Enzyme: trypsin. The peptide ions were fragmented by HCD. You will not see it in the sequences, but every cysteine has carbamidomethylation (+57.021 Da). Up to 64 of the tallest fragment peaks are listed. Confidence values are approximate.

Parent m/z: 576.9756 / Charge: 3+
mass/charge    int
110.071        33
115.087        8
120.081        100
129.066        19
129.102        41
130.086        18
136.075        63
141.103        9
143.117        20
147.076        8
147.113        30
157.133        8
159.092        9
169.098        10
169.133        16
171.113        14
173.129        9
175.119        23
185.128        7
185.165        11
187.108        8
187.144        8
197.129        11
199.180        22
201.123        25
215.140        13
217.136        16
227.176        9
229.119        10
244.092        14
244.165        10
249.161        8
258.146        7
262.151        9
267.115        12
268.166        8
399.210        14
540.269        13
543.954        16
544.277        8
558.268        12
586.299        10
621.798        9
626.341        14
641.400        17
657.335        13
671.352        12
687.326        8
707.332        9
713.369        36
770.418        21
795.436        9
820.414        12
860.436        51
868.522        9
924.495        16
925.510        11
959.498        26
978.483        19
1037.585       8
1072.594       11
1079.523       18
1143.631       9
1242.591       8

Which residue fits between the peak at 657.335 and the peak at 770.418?
Between the peaks lies a gap of 113.083, matching leucine or isoleucine (L/I), for which the residue mass is 113.084.

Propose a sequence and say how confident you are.
VPFNQALVFSNLHSR
Assignment confidence: 0.99

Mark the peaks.
immonium H = 110.07, immonium F = 120.08, a_2 = 169.13, y_1 = 175.12, b_2 = 197.13, y_2 = 262.15, y_3 = 399.21, y_14³⁺ = 543.95, internal-PFNQA = 558.27, b_5 = 586.30, y_5 = 626.34, b_6 = 657.34, internal-PFNQAL = 671.35, y_6 = 713.37, b_7 = 770.42, y_7 = 860.44, y_8 = 959.50, y_9 = 1072.59, y_10 = 1143.63